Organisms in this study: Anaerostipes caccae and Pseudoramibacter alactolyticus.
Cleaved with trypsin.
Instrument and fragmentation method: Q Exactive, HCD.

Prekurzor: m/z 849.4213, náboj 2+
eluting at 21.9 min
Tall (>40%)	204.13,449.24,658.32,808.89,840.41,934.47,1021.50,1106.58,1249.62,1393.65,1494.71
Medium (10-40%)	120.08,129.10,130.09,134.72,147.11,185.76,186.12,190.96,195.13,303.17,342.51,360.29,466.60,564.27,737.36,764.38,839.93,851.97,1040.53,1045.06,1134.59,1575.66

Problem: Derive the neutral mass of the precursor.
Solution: With 1.00728 as the proton mass, (m/z − 1.00728) × 2 = 1696.828 Da.

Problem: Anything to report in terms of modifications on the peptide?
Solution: No reportable modification.

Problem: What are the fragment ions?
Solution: y1 +K = 147.11 | y2 +G = 204.13 | y5 +GST = 449.24 | y6 +D = 564.27 | y8 +SI = 764.38 | y10 +YI = 1040.53 | b6 = 658.32 | b8 +YI = 934.47 | b9 +S = 1021.50 | b10 +I = 1134.59 | b11 +D = 1249.62 | b13 +GS = 1393.65 | b14 +T = 1494.71 | y1-H2O = 129.10 | y1-NH3 = 130.09 | y2-H2O = 186.12 | a10 = 1106.58 | prec-H2O++ = 840.41

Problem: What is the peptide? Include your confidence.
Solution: {"TVREGDYISIDGSTGK": "99%"}

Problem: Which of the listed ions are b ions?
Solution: b6, b8, b9, b10, b11, b13 and b14.

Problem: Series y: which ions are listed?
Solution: y1, y2, y5, y6, y8 and y10.